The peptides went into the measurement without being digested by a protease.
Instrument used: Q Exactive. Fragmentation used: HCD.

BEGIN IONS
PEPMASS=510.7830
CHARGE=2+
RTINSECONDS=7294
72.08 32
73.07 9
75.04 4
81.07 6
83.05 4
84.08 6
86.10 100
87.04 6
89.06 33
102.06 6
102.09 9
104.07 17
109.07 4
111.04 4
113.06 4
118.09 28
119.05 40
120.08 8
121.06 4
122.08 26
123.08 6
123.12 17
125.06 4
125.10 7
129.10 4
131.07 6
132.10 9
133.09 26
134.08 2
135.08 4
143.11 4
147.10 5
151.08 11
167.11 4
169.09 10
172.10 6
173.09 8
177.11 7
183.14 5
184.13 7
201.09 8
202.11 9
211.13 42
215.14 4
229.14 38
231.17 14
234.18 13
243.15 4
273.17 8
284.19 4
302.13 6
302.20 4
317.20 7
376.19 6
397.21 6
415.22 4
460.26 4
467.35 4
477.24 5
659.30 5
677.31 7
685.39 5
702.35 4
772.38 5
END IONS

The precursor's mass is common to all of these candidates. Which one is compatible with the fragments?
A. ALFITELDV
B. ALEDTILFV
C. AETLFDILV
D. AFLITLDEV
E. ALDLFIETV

Answer: C
Ion matches (b and y): 1 for A, 1 for B, 5 for C, 1 for D and 1 for E.

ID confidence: 99%
Assigned peaks:
118.09 → y1
231.17 → y2
201.09 → b2
302.13 → b3
415.22 → b4
397.21 → b4-H2O
659.30 → b6-H2O
772.38 → b7-H2O
173.09 → a2
376.19 → int. LFD
477.24 → int. TLFD
72.08 → immonium V
86.10 → immonium L/I
102.06 → immonium E
120.08 → immonium F